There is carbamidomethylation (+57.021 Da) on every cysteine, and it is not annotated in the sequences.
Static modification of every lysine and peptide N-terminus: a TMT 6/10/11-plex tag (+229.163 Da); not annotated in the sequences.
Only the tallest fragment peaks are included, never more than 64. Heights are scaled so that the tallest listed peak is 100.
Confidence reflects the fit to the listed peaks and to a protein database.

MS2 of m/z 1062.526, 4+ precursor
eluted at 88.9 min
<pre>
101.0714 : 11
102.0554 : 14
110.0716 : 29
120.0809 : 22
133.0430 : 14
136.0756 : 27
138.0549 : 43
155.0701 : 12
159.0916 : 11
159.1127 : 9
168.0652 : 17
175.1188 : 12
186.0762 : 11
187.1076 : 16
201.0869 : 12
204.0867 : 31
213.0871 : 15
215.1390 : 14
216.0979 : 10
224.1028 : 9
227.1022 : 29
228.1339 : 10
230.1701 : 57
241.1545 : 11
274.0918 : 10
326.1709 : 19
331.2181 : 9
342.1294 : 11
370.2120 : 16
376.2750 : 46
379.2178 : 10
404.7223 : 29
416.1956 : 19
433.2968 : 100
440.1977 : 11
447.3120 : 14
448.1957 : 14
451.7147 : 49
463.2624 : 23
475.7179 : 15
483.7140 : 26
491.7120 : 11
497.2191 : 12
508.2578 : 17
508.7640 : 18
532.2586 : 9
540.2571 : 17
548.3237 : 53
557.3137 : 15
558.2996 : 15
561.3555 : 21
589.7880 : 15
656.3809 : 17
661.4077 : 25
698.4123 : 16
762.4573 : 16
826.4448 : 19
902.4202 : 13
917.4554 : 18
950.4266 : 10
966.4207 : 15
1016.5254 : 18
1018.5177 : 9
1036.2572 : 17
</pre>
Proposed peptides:
#1 TPEVTCVVVDVSQEDPEVQFNWYVDGVEVHNAK [0.90]
Calculated mass: 4246.0934 Da; Bond coverage: 9 of 32; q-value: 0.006; Source protein: Immunoglobulin heavy constant gamma 4 (IGHG4, P01861); Location: 136-168; Precursor neutral mass: 4246.075 Da; Residues whose order the peaks leave open: P2-E3, T5-C6, V8-V29
Peak assignments: 101.0714 [imm Q], 102.0554 [imm E], 110.0716 [imm H], 120.0809 [imm F], 133.0430 [imm C(cam)], 136.0756 [imm Y], 159.0916 [imm W], 230.1701 [tag ion], 326.1709 [int(PEV)], 331.2181 [b1], 342.1294 [int(EDP)], 376.2750 [y1], 447.3120 [y2], 448.1957 [int(FNW)], 557.3137 [b3], 561.3555 [y3], 656.3809 [b4], 698.4123 [y4], 917.4554 [b6], 1016.5254 [b7]

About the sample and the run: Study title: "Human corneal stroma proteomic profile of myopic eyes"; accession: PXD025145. This sample is of Homo sapiens origin. The sample: run type: fraction series; material: corneal stroma tissue (surgical lenticule); clinical group: myopia; tmt channels: low myopia (3 pools) and high myopia (3 pools); fraction: fraction 8. Enzyme: trypsin. Fragment spectra were generated by HCD and measured on Q Exactive.